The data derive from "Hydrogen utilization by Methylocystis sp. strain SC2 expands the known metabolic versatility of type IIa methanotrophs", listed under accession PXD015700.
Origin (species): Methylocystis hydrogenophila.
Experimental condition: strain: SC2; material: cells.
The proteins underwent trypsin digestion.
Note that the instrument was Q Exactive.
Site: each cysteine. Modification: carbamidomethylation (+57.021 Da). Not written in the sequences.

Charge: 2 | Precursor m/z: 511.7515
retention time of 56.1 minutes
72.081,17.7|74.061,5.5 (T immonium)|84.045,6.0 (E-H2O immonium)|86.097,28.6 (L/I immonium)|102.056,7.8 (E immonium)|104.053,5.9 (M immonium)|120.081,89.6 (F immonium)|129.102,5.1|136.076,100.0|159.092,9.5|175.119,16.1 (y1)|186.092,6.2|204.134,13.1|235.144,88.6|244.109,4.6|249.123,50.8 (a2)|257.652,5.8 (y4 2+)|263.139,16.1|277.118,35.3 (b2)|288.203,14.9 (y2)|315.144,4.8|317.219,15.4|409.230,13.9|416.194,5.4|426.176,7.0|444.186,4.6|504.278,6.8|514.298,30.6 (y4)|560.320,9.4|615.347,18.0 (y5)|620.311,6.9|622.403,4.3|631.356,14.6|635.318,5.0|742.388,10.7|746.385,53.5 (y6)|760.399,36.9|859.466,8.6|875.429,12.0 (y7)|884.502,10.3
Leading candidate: FEMTPEIR
Reliability: 99%
PTMs: none | Elemental formula: C45H71N11O14S | Explained intensity: 47% | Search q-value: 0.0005